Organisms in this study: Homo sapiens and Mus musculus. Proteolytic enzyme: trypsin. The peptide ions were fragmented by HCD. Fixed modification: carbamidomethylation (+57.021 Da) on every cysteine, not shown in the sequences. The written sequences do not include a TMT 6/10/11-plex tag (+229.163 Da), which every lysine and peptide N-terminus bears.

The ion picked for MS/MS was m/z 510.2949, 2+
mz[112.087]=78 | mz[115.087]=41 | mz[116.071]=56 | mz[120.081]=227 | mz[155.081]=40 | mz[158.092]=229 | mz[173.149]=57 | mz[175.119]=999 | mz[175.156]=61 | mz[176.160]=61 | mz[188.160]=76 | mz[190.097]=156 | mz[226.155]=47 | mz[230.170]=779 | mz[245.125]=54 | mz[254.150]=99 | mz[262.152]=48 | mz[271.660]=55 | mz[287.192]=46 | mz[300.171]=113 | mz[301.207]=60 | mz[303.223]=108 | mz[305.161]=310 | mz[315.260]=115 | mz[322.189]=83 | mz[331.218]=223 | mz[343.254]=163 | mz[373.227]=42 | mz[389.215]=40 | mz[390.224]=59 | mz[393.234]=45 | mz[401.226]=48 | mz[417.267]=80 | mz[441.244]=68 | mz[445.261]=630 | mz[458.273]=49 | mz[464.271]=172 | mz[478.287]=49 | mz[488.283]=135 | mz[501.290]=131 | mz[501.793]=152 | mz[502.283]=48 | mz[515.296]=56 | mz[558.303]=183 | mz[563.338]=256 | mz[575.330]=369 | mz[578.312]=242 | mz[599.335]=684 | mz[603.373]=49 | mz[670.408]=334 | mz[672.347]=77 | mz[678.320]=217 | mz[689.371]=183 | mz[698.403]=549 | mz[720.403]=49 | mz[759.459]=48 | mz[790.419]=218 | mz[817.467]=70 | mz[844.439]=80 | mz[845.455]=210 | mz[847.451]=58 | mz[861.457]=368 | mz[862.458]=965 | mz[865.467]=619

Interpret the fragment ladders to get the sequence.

Neutral mass 1018.575 Da (precursor m/z 510.2949, 2+).

y ladder (C-terminus first), start = water + proton (19.018):
y1 175.119: +156.101 = R
y2 322.189: +147.070 = F
y(n) 575.330: +253.141 = possibly P + R
y(n) 689.371: +114.041 = N
Subtracting the last y ion from MH+: 330.21 = T with the terminal +229.16

b series, read from the N-terminus, starting from a proton (1.007):
b1 331.218: +330.211 = T with the terminal +229.16
b2 445.261: +114.043 = N
b4 599.335: +154.074 = possibly G + P
b5 698.403: +99.068 = V
Last b ion to whole peptide (MH+, less water): 303.17 = possibly F + R

Together the steps give TN[gap 154.074]VFR, with each open stretch written as its mass.

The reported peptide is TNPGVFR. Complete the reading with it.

The gap of 154.074 is PG, calculated 154.074.
Peptide mass: 1018.576 Da (calculated).

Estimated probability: 0.95
Matched peaks: [(175.119, "y1"), (322.189, "y2"), (575.330, "y5"), (689.371, "y6"), (331.218, "b1"), (445.261, "b2"), (599.335, "b4"), (698.403, "b5"), (158.092, "y1-NH3"), (305.161, "y2-NH3"), (558.303, "y5-NH3"), (672.347, "y6-NH3"), (303.223, "a1"), (417.267, "a2"), (670.408, "a5"), (501.290, "parent-H2O²⁺"), (155.081, "internal PG"), (254.150, "internal PGV"), (112.087, "imm R-NH3"), (120.081, "imm F"), (230.170, "tag ion"), (501.793, "parent-H2O²⁺+i")]